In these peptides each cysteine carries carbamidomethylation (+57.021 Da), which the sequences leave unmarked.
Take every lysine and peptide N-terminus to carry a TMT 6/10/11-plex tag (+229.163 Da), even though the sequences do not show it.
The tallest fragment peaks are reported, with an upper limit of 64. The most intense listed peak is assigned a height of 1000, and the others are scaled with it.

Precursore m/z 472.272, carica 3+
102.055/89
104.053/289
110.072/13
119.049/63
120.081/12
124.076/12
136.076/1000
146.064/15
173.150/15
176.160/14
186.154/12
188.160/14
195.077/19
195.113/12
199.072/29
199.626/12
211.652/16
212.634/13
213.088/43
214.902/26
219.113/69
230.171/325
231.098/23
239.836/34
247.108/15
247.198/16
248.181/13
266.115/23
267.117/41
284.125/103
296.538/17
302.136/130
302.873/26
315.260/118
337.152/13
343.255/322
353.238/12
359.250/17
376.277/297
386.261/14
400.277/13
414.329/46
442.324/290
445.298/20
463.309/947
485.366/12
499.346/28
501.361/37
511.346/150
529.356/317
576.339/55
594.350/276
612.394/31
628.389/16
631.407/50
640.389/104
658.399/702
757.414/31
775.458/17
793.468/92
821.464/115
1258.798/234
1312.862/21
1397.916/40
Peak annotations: y1 +K at 376.277; y2 +S at 463.309; y3 +M at 594.350; y4 +Y at 757.414; b1 +L at 343.255; b2 +V at 442.324; b3 +S at 529.356; b4 +E at 658.399; b5 +Y at 821.464; y1-17 at 359.250; y2-18 at 445.298; y3-18 at 576.339; b3-18 at 511.346; b4-18 at 640.389; a1 at 315.260; a2 at 414.329; a3 at 501.361; a5 at 793.468; immonium E at 102.055; immonium M at 104.053; immonium Y at 136.076; intact tag at 230.171
Putative peptide: LVSEYMSK
ID confidence: 0.99
Cleavages seen: 7 of 7 | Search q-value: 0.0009 | Source protein: Alcohol dehydrogenase class-3 (ADH5, P11766) | Position in protein: 331-338 | Organism: Homo sapiens | Neutral mass: 1413.794 Da | Order taken from the database: none

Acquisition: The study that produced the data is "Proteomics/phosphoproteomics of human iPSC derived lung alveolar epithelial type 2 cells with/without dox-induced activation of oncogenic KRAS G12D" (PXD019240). Taxonomy: Homo sapiens. Sample details: strain: iPSC line with NKX2-1 GFP and SFTPC tdTomato reporters; material: iPSC-derived alveolar epithelial type 2 cells; genotype: doxycycline-inducible KRAS G12D in AAVS1; extract: whole proteome; tmt mix: doxycycline vs vehicle. The digest was prepared with trypsin. Which instrument? Q Exactive HF-X. The software merged each recognised isotope cluster into one peak at charge 1.